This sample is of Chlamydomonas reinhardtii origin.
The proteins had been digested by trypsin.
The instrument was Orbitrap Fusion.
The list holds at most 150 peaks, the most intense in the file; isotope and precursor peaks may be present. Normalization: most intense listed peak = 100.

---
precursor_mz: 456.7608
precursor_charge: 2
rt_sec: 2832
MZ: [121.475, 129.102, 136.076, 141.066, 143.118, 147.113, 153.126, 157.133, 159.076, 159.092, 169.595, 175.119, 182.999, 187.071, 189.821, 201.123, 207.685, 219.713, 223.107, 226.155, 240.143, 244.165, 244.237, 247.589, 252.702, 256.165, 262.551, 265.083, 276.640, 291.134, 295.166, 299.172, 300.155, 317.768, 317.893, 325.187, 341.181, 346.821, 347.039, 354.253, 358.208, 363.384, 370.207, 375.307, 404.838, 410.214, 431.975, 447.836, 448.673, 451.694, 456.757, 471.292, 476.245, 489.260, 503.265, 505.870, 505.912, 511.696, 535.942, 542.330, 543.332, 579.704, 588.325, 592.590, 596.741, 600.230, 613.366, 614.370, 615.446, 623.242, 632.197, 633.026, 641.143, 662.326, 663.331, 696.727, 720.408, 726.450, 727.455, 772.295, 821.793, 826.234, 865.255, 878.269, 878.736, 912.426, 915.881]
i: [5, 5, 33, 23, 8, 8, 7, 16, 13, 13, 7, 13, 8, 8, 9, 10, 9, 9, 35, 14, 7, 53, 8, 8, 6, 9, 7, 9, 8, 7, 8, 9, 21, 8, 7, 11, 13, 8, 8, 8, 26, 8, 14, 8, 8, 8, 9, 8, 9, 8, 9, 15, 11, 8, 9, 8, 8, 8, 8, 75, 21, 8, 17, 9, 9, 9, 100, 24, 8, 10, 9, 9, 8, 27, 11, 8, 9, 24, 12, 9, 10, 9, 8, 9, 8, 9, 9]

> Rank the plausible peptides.
ADLAAINPK - confident

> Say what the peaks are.
613.366: y(6)
542.330: y(5)
244.165: y(2)
358.208: y(3)
614.370: y(6) isotope
726.450: y(7)
543.332: y(5) isotope
300.155: b(3)
471.292: y(4)
370.207: internal-AAIN
226.155: y(2)-H2O
159.076: a(2)
341.181: y(3)-NH3
727.455: y(7) isotope
325.187: internal-INP
299.172: internal-AIN
256.165: internal-LAA
147.113: y(1)
187.071: b(2)
129.102: y(1)-H2O

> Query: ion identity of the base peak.
m/z 613.366 is identified as y(6), representing the last 6 residues (AAINPK), charge 1+.